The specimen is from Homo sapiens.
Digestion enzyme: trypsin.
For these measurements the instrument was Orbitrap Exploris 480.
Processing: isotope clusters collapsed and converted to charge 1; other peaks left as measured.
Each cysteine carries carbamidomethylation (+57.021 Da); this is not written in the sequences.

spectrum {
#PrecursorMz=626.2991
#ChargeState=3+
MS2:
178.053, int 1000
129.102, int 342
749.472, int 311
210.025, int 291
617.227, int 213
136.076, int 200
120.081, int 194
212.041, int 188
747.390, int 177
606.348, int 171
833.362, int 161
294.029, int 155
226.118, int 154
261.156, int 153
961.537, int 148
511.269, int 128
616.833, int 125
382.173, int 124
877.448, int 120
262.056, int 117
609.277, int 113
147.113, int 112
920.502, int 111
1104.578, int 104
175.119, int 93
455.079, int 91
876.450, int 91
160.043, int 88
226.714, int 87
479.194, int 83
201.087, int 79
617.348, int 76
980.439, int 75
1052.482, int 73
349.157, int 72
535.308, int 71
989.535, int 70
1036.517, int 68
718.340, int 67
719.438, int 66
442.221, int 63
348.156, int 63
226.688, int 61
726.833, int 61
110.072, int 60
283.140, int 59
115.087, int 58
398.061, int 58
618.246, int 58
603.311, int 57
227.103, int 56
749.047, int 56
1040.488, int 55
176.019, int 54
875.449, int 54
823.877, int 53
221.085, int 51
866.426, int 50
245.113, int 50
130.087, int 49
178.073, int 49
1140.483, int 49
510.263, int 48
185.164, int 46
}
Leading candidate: KEDEDPQDGGSLASTLSK
Posterior probability: 90%
Alternative assignments: none
Elemental formula: C76H125N21O34
Cleavages seen: 5 of 17
Protein: G patch domain-containing protein 8 (GPATCH8, Q9UKJ3)
Protein positions: 359-376
Measured neutral mass: 1875.875 Da
Fragment annotation:
129.10  y1-H2O
130.09  y1-NH3
147.11  y1
479.19  b8++
535.31  y5
606.35  y6
719.44  y7
920.50  y10